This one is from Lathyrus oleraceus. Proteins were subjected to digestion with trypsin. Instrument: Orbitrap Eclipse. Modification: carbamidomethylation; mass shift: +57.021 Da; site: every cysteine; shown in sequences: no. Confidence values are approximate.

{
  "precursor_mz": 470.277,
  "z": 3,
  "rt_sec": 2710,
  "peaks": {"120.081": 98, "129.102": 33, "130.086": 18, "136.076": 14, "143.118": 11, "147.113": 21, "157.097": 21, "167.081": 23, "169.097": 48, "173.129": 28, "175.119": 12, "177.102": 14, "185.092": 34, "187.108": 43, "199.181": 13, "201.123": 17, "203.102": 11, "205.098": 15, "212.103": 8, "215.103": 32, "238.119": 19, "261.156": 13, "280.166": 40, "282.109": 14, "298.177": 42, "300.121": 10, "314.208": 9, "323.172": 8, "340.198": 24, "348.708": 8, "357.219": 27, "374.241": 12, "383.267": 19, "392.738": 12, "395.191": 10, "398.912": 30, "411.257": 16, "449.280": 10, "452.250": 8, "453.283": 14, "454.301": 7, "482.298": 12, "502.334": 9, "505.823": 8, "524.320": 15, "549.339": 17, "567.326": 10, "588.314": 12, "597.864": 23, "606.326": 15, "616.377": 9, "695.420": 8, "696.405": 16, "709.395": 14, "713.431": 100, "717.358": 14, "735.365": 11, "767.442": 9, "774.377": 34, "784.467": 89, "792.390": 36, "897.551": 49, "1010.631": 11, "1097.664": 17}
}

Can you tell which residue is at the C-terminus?
That is lysine (K).

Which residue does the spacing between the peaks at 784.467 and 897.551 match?
That is a gap of 113.084, so it matches leucine or isoleucine (L/I) (residue mass 113.084).

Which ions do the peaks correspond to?
m/z 129.102: y(1)-H2O
m/z 130.086: y(1)-NH3
m/z 147.113: y(1)
m/z 187.108: a(2)
m/z 215.103: b(2)
m/z 261.156: y(2)
m/z 280.166: internal PSL-H2O
m/z 282.109: internal DPS-H2O
m/z 298.177: internal PSL
m/z 300.121: internal DPS
m/z 314.208: internal SLI
m/z 340.198: internal PNK
m/z 348.708: y(6)-NH3^2
m/z 357.219: y(6)^2
m/z 374.241: y(3)
m/z 392.738: y(7)^2
m/z 398.912: y(11)^3
m/z 411.257: internal PSLI
m/z 449.280: y(8)^2
m/z 453.283: internal PNKL
m/z 482.298: internal PSLIA
m/z 502.334: y(4)
m/z 505.823: y(9)^2
m/z 549.339: y(10)^2
m/z 567.326: internal PNKLN
m/z 597.864: y(11)^2
m/z 616.377: y(5)
m/z 713.431: y(6)
m/z 767.442: y(7)-NH3
m/z 784.467: y(7)
m/z 897.551: y(8)
m/z 1010.631: y(9)
m/z 1097.664: y(10)

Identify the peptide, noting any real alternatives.
VDPSLIAPNKLNK - 0.99